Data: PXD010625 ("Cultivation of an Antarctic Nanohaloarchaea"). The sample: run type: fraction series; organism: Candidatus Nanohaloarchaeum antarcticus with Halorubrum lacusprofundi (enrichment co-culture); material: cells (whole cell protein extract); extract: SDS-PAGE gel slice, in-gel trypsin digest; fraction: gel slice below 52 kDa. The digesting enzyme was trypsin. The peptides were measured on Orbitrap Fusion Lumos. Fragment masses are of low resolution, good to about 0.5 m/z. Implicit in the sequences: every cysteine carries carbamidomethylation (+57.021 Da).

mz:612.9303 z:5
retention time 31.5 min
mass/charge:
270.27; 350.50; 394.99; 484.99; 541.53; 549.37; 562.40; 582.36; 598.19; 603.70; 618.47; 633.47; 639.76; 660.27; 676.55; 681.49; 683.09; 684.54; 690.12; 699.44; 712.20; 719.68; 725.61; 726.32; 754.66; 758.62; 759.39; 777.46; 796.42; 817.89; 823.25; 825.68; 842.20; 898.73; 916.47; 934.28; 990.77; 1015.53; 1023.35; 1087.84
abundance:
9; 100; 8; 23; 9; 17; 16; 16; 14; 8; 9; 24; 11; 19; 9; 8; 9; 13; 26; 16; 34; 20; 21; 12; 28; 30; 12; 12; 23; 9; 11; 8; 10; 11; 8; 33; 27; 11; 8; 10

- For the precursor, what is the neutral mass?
  The neutral mass is 3059.615 Da, from (m/z − 1.00728) × 5.

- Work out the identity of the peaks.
  350.50 -> y(6)++, 394.99 -> b(7)++, 484.99 -> y(9)++, 541.53 -> y(10)++, 562.40 -> b(5), 582.36 -> y(16)+++, 633.47 -> y(12)++ or y(18)-H2O+++, 690.12 -> y(13)++, 699.44 -> y(6), 725.61 -> y(20)+++, 754.66 -> y(14)++, 758.62 -> y(21)+++, 777.46 -> b(14)++, 796.42 -> y(7)-H2O or y(22)+++, 823.25 -> y(15)++, 842.20 -> b(15)++, 898.73 -> b(16)++, 934.28 -> b(17)++, 990.77 -> b(18)++, 1023.35 -> y(19)++, 1087.84 -> y(20)++

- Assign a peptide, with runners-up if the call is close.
  AKQPHLLVEEGDVHEIAIIPGDPGRVDR - confident

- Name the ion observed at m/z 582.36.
  The signal at m/z 582.36 is annotated y(16)+++: the last 16 residues (VHEIAIIPGDPGRVDR), charge 3+.

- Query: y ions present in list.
  y6, y9, y10, y13, y14, y15, y16, y19, y20 and y21.